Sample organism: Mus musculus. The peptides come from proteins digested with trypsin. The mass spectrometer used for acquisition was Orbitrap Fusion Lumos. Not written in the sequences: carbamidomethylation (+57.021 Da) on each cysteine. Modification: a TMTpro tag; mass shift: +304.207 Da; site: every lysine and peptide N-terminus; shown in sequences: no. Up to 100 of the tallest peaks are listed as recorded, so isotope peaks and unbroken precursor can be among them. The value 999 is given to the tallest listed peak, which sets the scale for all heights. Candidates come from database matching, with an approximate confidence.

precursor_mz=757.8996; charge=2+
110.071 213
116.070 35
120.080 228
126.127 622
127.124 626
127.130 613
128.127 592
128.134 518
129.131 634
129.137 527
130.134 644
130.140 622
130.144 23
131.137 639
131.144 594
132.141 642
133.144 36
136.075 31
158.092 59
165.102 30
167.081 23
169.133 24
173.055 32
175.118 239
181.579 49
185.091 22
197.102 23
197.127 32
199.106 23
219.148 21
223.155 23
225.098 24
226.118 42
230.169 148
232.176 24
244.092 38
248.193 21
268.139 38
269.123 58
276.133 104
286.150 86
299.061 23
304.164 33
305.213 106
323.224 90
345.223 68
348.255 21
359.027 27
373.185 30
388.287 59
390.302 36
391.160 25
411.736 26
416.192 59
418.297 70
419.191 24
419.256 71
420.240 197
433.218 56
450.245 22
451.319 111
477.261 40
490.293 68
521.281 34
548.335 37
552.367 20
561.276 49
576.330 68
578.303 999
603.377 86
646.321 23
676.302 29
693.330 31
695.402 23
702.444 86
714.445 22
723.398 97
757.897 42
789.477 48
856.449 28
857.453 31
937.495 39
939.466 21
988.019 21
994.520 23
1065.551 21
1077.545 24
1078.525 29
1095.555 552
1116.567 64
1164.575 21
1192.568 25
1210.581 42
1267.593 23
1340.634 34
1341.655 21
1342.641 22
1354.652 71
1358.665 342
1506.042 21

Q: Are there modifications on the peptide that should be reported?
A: Yes, it has deamidation on N1.

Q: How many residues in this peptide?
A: It contains 11 residues.

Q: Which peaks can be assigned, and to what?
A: 175.118 y1 +R; 450.245 y3 +FQ; 521.281 y4 +A; 578.303 y5 +G; 693.330 y6 +D; 939.466 y8 +FV; 1095.555 y10 +GV; 420.240 b1 +N(+0.98); 477.261 b2 +G; 576.330 b3 +V; 723.398 b4 +F; 937.495 b6 +VD; 994.520 b7 +G; 1065.551 b8 +A; 158.092 y1-17; 286.150 y2-17; 433.218 y3-17; 561.276 y5-17; 676.302 y6-17; 1077.545 y10-18; 1078.525 y10-17; 548.335 a3; 695.402 a4; 757.897 prec^2+; 173.055 internal-DG; 244.092 internal-DGA; 276.133 internal-FQ; 304.164 internal-GVF; 391.160 internal-DGAF; 419.191 internal-FVDG; 120.080 Imm-F; 305.213 whole tag; 126.127 reporter ion; 127.124 reporter ion; 127.130 reporter ion; 128.127 reporter ion; 128.134 reporter ion; 129.131 reporter ion; 129.137 reporter ion; 130.134 reporter ion; 130.140 reporter ion; 130.144 reporter ion; 131.137 reporter ion; 131.144 reporter ion; 132.141 reporter ion; 133.144 reporter ion

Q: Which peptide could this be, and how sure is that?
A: {"N(+0.98)GVFVDGAFQR": "confident, 99%"}